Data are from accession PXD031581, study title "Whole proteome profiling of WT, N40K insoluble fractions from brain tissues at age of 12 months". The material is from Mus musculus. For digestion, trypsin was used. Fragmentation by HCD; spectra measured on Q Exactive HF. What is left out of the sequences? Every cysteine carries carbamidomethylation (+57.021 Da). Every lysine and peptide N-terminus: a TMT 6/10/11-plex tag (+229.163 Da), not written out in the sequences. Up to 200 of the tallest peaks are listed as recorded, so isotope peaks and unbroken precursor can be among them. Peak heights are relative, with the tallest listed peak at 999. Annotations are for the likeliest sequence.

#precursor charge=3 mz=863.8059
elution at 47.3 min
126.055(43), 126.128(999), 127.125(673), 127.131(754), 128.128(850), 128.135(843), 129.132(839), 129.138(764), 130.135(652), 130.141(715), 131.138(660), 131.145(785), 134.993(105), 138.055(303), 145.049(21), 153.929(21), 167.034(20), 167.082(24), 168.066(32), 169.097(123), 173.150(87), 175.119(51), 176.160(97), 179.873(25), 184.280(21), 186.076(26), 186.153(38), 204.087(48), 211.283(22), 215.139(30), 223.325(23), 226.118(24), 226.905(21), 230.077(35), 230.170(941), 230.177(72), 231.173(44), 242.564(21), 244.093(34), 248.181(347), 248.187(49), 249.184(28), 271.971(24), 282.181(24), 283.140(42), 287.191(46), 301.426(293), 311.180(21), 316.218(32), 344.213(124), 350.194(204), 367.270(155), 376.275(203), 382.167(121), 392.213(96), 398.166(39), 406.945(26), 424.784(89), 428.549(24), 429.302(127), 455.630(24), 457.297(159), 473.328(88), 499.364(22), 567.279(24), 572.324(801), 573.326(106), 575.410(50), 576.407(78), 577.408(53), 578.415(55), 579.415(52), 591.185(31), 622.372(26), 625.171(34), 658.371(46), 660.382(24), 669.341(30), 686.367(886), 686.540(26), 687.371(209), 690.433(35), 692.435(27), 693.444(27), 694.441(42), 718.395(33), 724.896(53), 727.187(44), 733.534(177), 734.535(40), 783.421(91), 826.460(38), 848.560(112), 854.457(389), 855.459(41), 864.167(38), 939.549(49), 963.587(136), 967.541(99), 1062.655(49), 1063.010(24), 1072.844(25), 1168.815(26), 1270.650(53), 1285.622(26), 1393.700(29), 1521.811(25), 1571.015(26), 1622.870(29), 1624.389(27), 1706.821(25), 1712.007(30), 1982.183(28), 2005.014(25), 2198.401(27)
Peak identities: 126.128: tag reporter, 230.170: tag ion, 686.367: b5+, 128.128: tag reporter, 128.135: tag reporter, 129.132: tag reporter, 572.324: b4+, 131.145: tag reporter, 129.138: tag reporter, 127.131: tag reporter, 130.141: tag reporter, 127.125: tag reporter, 131.138: tag reporter, 130.135: tag reporter, 854.457: b7+, 687.371: b5+ isotope, 376.275: y1+, 733.534: y2+, 457.297: b3+, 367.270: y2++, 963.587: y4+, 429.302: a3+, 344.213: b2+, 169.097: int. PA, 848.560: y3+, 573.326: b4+ isotope, 967.541: b8+, 783.421: b6+, 424.784: y3++, 1270.650: b11+, 939.549: a8+, 1062.655: y5+, 287.191: b1+, 658.371: a5+, 231.173: tag ion isotope, 283.140: int. NPA, 855.459: b7+ isotope, 734.535: y2+ isotope, 398.166: int. DNPA, 826.460: a7+, 230.077: int. DN, 244.093: int. DQ, 316.218: a2+, 215.139: int. IT, 669.341: b5-NH3+, 1622.870: y10+, 1521.811: y9+, 660.382: y7++, 282.181: int. PAI
Ranking:
1) GGIDNPAITSDQEVDDKK (very strong, 99%)
Modified residues: only the fixed ones; Mass error: +2.2 ppm; Matched intensity: 80%; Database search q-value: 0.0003; Protein's organism: Mus musculus